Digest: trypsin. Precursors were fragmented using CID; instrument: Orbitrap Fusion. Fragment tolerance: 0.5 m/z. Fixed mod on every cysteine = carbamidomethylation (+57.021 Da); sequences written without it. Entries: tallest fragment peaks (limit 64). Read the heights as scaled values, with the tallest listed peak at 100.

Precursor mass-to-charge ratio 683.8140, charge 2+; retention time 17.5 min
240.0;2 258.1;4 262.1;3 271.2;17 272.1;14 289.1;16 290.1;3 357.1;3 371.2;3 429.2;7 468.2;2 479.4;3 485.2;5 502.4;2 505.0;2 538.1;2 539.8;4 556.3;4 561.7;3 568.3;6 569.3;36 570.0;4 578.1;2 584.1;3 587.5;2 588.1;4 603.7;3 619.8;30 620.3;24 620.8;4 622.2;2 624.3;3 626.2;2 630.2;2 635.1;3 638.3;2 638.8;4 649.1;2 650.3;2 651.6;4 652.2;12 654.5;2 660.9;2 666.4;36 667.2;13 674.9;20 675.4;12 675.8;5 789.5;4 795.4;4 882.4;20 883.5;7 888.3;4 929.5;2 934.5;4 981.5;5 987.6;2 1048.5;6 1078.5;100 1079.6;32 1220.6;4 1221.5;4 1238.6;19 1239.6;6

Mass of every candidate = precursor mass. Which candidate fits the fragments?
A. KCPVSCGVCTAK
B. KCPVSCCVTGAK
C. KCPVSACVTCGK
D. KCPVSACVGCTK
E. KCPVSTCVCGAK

Answer: A
Matches (b and y ions) = 16 for A, 11 for B, 11 for C, 10 for D and 10 for E.

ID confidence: almost certain
Fragment assignments: {"1078.5": "y10", "1079.6": "y10 13C", "619.8": "y11++", "674.9": "prec-H2O++", "882.4": "y8", "1238.6": "y11", "271.2": "b2-H2O", "289.1": "b2", "883.5": "y8 13C", "1239.6": "y11 13C", "1048.5": "b9", "981.5": "y9", "485.2": "b4", "1221.5": "y11-NH3", "795.4": "y7", "539.8": "y10++", "479.4": "y4", "468.2": "b4-NH3"}